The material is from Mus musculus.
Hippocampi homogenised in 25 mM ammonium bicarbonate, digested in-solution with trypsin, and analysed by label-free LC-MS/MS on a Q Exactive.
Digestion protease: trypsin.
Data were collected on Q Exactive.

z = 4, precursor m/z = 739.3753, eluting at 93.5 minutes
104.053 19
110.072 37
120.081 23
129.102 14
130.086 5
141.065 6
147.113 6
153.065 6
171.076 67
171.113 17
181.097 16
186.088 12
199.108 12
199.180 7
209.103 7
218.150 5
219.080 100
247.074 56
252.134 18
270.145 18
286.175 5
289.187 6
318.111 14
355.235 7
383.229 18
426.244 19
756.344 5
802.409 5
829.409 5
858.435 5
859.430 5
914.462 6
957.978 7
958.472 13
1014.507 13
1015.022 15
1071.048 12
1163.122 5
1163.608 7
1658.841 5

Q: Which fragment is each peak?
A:
imm(M): 104.053
imm(H): 110.072
imm(F): 120.081
y1-H2O: 129.102
y1-NH3: 130.086
y1: 147.113
int. AV: 171.113
y5+++: 181.097
int. AN: 186.088
int. PT: 199.108
int. HA: 209.103
y2: 218.150
a2: 219.080
b2: 247.074
int. PTA-H2O: 252.134
int. PTA: 270.145
int. TAL: 286.175
y3: 289.187
b3: 318.111
int. PTAL: 383.229
y4: 426.244
y14++: 829.409
y16++: 914.462
y17++: 957.978
y17++ isotope: 958.472
y21++: 1163.122

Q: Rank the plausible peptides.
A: DMANPTALLLSAVMMLRHMGLFDHAAK, probability 99%

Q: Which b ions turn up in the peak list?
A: b2 and b3.

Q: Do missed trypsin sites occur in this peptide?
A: Missed cleavages: 1; C-terminal to R17.